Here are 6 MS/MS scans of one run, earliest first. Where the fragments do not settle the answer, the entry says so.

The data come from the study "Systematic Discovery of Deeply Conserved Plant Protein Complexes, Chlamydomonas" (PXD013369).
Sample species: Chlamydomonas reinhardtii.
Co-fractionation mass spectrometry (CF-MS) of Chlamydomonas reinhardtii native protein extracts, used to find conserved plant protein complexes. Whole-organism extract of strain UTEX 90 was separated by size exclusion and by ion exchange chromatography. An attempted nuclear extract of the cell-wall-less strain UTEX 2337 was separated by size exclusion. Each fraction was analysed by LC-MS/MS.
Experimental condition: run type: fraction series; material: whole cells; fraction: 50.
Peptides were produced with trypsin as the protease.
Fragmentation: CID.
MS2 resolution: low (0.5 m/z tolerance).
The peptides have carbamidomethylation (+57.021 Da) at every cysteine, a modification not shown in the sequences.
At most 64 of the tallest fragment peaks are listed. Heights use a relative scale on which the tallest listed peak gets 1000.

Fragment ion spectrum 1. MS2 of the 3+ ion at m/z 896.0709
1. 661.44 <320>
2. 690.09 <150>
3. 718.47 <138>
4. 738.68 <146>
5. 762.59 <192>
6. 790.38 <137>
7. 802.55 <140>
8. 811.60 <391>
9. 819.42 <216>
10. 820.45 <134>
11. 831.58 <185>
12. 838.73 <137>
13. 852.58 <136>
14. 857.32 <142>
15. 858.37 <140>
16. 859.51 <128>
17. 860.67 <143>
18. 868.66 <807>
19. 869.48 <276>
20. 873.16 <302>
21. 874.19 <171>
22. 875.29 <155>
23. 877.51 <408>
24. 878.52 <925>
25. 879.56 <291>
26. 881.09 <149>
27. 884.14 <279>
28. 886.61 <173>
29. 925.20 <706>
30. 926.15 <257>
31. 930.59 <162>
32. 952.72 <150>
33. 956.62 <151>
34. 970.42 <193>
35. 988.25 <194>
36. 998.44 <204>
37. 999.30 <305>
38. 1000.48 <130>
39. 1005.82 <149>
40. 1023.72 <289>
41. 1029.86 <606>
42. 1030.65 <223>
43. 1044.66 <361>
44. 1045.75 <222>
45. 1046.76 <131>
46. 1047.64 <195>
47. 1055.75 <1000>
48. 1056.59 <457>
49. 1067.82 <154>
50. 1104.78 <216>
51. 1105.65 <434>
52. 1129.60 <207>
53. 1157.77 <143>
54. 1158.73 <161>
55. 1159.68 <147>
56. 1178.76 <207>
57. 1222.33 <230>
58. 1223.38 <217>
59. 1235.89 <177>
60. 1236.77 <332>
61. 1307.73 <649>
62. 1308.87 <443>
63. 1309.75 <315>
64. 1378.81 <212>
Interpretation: LTDFVNFLNGENPGACM(+15.99)FHAQMR as its M+1 isotope (toss-up, 45%) or LTDFVNFLNGENPGACMFHAQM(+15.99)R as its M+1 isotope (long shot, 30%) or LTDFVNFLN(+0.98)GENPGACM(+15.99)FHAQMR (long shot, 10%)
Fragment ions (top candidate):
y11++	661.44
y12++	718.47
y14++	811.60
b7-H2O	819.42
b7-H2O isotope	820.45
y15++	868.66
y16++	925.20
y17++	998.44
y18++	1055.75
y20++	1178.76

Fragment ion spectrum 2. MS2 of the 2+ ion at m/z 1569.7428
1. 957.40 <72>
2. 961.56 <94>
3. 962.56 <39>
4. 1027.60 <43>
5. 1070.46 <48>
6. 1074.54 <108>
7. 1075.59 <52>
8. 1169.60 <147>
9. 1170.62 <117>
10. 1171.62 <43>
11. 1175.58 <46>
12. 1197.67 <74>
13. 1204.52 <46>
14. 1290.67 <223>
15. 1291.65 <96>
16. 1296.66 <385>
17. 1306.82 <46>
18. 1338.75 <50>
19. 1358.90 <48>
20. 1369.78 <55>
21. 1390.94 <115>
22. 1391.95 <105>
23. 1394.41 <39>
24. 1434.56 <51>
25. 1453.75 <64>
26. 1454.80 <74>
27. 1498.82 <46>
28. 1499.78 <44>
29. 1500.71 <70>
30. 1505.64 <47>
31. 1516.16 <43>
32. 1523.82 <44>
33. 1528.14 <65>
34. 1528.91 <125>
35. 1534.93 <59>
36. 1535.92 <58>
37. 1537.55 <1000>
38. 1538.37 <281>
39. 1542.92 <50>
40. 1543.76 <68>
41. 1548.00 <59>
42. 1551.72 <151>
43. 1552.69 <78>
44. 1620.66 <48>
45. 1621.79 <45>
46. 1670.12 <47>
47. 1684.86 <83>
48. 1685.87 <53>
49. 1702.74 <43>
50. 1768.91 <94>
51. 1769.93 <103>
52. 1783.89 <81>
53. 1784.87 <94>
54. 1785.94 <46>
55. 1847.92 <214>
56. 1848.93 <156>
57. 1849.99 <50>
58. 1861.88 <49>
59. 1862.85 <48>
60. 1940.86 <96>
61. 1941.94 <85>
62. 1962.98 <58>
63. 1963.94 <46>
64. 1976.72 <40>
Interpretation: KVVGCSCAVITDYGEETAGLSM(+15.99)LQEYLK as its M+1 isotope (very likely, 90%)
Intensity explained: 32%; Residues whose order the peaks leave open: K1-V9, G14-E15, T17-A18, G19-L20, S21-K28
Fragment ions:
b9	961.56
b9 isotope	962.56
y8	1027.60
b10	1074.54
b10 isotope	1075.59
b11	1175.58
y10	1197.67
b12	1290.67
b12 isotope	1291.65
y12	1369.78
b13	1453.75
y13	1498.82
y13 isotope	1499.78
y15	1684.86
y15 isotope	1685.87
b16	1768.91
b16 isotope	1769.93
y16	1847.92
y16 isotope	1848.93
b18	1940.86
b18 isotope	1941.94
y17	1962.98
y17 isotope	1963.94

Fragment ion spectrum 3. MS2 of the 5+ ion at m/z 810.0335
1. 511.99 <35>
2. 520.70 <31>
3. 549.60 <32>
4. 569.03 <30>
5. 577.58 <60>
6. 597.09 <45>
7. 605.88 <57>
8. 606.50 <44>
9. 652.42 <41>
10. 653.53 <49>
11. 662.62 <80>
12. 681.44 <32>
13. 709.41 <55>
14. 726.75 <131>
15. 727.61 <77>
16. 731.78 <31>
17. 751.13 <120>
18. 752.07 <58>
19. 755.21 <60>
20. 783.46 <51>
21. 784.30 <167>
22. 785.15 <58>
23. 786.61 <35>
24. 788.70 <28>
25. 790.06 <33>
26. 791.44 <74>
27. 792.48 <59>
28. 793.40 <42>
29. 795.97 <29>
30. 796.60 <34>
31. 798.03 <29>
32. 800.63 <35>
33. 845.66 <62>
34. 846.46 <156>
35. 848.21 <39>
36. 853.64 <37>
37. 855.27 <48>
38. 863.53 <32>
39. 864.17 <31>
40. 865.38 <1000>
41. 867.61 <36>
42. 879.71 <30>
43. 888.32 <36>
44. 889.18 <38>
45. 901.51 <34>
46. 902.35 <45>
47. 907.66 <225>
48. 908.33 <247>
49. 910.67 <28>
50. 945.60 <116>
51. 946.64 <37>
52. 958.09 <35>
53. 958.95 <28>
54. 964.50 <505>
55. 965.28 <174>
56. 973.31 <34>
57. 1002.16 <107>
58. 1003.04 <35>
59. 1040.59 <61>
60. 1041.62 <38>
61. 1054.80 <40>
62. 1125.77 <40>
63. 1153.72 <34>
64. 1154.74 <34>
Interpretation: TNEVRLLTLLGLQGVSVAAYTADAAAACKRPAAEVEDAK as its M+3 isotope (likely, 75%)
Fragment ions:
b13++	726.75
y22+++	751.13
y27+++	907.66
y28+++	945.60
y29+++	964.50
y30+++	1002.16
b9	1040.59
b9 isotope	1041.62
b10	1153.72

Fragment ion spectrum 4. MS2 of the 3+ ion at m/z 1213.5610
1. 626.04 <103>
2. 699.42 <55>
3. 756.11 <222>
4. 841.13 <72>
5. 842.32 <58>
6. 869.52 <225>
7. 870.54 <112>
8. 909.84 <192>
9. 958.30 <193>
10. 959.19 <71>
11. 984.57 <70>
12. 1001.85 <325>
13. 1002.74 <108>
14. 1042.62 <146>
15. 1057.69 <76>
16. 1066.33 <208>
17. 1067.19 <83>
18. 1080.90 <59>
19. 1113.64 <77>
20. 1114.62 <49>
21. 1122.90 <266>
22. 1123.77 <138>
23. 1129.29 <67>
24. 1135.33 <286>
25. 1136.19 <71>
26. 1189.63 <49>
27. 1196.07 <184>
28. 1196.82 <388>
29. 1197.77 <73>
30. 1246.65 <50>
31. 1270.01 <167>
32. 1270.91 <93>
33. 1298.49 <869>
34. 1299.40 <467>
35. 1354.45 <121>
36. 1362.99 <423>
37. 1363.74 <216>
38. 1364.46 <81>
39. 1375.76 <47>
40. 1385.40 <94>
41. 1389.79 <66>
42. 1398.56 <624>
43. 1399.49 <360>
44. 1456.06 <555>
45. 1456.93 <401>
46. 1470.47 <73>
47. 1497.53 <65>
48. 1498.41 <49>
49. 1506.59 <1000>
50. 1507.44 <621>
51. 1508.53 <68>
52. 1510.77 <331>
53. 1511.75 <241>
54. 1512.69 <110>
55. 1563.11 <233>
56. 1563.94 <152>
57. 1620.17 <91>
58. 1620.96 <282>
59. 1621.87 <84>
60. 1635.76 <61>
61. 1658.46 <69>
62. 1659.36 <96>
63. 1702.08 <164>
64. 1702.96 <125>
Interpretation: AYYDLTDAEGFFLESPHGIPYHEDGITFEFR as its M+2 isotope (near certain, 99%)
Intensity explained: 58%; Residues whose order the peaks leave open: A1-Y2, L5-T6, H17-I19, P20-H22, G25-I26, T27-E29, F30-R31
Fragment ions:
y5	699.42
y12++	756.11
y7	869.52
y7 isotope	870.54
y15++	909.84
y16++	958.30
y8	984.57
y17++	1001.85
b9	1042.62
y18++	1066.33
y28+++	1080.90
y9	1113.64
y9 isotope	1114.62
y19++	1122.90
y20++	1196.07
b11	1246.65
y21++	1270.01
y22++	1298.49
y23++	1362.99
y24++	1398.56
y25++	1456.06
y26++ or b13	1506.59
y12	1510.77
y12 isotope	1511.75
y27++	1563.11
y28++	1620.17
b14	1635.76
b29++	1658.46
y29++	1702.08

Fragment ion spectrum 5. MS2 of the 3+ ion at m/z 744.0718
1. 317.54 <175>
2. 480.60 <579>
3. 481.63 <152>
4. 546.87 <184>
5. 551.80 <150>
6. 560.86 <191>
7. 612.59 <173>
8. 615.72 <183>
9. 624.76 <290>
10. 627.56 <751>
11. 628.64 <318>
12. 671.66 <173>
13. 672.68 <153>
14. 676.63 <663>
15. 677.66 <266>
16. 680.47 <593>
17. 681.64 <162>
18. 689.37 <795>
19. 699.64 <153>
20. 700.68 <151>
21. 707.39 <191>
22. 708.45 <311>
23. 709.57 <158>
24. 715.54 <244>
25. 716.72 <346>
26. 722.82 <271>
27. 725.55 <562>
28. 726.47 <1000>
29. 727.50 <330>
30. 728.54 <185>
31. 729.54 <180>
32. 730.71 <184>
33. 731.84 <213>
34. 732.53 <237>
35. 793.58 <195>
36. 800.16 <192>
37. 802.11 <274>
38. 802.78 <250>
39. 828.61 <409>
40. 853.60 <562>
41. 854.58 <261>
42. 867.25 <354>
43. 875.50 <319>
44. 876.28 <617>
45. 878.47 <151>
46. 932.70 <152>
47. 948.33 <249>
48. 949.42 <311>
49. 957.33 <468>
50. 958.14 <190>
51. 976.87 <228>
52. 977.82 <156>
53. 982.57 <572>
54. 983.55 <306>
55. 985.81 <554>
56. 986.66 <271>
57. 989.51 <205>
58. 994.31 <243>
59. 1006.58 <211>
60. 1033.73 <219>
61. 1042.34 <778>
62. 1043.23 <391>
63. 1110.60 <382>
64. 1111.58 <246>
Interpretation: QHVLGETLAGLQELLM(+15.99)YGLK as its M+1 isotope (near certain, 99%)
Intensity explained: 41%; Residues whose order the peaks leave open: Q1-L8
Fragment ions:
y4	480.60
y4 isotope	481.63
y10++	612.59
b12++	624.76
y5	627.56
y5 isotope	628.64
y12++	676.63
b15++	802.11
y7	853.60
y7 isotope	854.58
b16++	875.50
b8	878.47
b9	949.42
b17++	957.33
y8	982.57
y8 isotope	983.55
b18++	985.81
b10	1006.58
b19++	1042.34
y9	1110.60
y9 isotope	1111.58

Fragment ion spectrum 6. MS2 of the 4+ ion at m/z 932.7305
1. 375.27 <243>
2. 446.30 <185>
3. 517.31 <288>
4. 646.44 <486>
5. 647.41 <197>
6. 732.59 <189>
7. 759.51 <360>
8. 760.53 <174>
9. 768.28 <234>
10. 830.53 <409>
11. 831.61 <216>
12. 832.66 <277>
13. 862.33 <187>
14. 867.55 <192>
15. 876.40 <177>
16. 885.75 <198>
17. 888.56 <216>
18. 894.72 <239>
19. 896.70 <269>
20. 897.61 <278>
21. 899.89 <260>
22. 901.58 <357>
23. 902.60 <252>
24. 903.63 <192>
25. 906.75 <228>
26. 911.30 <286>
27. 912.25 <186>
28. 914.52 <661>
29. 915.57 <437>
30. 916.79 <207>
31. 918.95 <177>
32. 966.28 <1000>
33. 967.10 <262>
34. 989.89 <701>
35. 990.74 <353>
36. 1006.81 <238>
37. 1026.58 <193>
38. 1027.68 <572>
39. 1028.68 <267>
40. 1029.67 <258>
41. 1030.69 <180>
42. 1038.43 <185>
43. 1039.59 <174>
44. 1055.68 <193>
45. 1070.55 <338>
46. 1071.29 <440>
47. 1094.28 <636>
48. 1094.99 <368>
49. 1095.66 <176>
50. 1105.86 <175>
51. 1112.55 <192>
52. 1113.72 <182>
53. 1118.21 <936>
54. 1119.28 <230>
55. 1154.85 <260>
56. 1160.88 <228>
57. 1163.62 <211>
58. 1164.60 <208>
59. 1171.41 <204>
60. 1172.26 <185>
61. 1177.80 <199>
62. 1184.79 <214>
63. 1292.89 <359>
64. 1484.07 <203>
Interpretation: TIVTQAEGLDAVAAENEQLKGSVEELQAALEAAEAR as its M+3 isotope (likely, 80%) or TIVTQAEGLDAVAAEN(+0.98)EQLKGSVEELQAALEAAEAR as its M+2 isotope (long shot, 5%)
Deamidation and a 13C precursor both add about 1 Da.
Fragment ions (top candidate):
y3	375.27
y4	446.30
y5	517.31
y6	646.44
y6 isotope	647.41
y7	759.51
y7 isotope	760.53
y8	830.53
y8 isotope	831.61
y25+++	876.40
y9	901.58
y9 isotope	902.60
y10	1029.67
y10 isotope	1030.69
b29++	1484.07